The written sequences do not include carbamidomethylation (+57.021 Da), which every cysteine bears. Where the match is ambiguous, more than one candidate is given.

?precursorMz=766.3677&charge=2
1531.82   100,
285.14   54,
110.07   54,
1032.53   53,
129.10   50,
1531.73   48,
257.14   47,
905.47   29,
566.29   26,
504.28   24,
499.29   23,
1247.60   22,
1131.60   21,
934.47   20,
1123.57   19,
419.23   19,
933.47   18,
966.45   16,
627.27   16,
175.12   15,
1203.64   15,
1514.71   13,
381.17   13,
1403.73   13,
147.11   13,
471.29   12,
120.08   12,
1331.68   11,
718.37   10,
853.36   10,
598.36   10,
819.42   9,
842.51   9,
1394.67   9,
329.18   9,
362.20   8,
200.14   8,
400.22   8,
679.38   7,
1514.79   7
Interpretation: HFNNNPEIFGSQK (prob. 0.99)
Elemental formula: C68H98N20O21
Intensity explained: 51%
Bonds covered: 8 of 12
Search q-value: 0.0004
Protein: RNA-binding protein 28 (Rbm28, Q8CGC6)
Location: 549-561
Order not shown by the fragments: P6-E7, S11-Q12
What each peak is:
imm H 110.07
imm F 120.08
y1-H2O 129.10
y1 147.11
a2 257.14
b2 285.14
y3 362.20
b3-H2O 381.17
y4 419.23
y5 566.29
b5 627.27
y6 679.38
b7 853.36
y8 905.47
b8 966.45
y11 1247.60
y12 1394.67
prec 1531.73

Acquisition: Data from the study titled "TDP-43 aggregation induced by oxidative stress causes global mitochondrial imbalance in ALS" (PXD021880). The analysed material came from Mus musculus. Enzyme used for proteolysis: trypsin. Tandem mass spectra were obtained on Q Exactive HF. Fragments with a clear isotope pattern were recalculated as singly charged ions.